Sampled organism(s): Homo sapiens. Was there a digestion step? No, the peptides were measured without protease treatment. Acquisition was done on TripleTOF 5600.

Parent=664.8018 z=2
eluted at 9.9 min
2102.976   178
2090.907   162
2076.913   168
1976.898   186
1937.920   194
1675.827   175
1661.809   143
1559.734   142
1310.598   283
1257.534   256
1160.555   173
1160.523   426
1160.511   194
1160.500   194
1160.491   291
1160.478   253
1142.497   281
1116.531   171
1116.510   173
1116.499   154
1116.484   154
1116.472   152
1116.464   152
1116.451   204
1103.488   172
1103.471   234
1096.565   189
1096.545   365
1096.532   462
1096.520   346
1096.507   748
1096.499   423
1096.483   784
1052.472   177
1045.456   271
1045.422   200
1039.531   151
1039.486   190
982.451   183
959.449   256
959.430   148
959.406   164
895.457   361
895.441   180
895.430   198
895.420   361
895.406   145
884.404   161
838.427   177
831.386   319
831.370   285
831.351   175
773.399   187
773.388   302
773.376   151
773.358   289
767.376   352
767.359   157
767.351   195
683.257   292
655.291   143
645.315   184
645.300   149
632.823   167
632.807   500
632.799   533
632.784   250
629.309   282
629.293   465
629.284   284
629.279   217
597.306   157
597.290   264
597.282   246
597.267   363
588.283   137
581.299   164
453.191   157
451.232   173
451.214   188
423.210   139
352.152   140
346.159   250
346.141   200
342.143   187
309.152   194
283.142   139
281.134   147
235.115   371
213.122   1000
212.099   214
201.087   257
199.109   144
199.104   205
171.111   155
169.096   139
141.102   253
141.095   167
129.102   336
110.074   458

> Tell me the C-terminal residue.
P (proline).

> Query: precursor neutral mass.
1327.589 Da, found by subtracting 1.00728 from the m/z and multiplying the difference by 2.

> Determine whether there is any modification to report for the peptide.
Yes, the peptide has oxidation on M12.

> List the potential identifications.
APGGSGAGEERM[+15.9949]PP
Posterior probability: 99%
Runners-up: none in contention

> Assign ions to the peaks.
a2: 141.102
b2: 169.096
y2: 213.122
b4: 283.142
y3-18: 342.143
b5-18: 352.152
y5-64: 581.299
y13-64(2+): 597.282
y13(2+): 629.279
precursor-64(2+): 632.799
y5: 645.300
y7-64: 767.359
y7: 831.370
y8-18: 884.404
y9-64: 895.430
y9: 959.430
y10-64: 982.451
y11-64: 1039.486
b12-64: 1052.472
y12-64: 1096.499
y11: 1103.471
b12: 1116.472
y12-18: 1142.497
y12: 1160.500
y13: 1257.534